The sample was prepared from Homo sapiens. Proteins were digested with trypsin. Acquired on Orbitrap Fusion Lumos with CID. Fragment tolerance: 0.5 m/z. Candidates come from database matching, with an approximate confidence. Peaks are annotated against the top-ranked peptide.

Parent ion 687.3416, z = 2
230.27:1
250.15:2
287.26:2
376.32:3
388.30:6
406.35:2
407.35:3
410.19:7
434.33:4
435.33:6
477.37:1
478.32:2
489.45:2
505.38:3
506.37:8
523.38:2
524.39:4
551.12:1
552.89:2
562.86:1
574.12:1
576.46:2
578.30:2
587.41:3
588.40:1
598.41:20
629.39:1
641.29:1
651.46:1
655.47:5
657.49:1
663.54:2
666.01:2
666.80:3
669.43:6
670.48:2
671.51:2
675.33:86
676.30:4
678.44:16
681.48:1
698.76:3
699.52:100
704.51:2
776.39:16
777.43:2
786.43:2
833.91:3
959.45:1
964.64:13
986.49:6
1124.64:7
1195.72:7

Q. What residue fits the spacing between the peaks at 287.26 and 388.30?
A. Observed difference: 101.04. Matching residue: threonine (T). Residue mass: 101.05.

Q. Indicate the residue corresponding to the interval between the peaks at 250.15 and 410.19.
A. The gap comes to 160.04. The residue that fits is cysteine (C) with carbamidomethylation, residue mass 160.03.

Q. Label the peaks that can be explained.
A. 250.15 = y2, 410.19 = y3, 675.33 = y6, 776.39 = y7, 986.49 = y9, 287.26 = b1, 388.30 = b2, 598.41 = b4, 699.52 = b5, 964.64 = b8, 1124.64 = b9, 1195.72 = b10, 681.48 = b5-H2O, 678.44 = parent-H2O++, 676.30 = y6 M+1, 777.43 = y7 M+1

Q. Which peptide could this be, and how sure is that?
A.
* [TMT6plex]-GTPLTPPAC[Carbamidomethyl]AC[Carbamidomethyl], near certain, 99%

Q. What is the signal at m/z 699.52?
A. The signal at m/z 699.52 is annotated b5: the first 5 residues (GTPLT), charge 1+.

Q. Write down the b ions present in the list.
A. b1, b2, b4, b5, b8, b9 and b10.

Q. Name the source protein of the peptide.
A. Serine/threonine-protein kinase Nek9 (NEK9, Q8TD19), residues 882 to 892.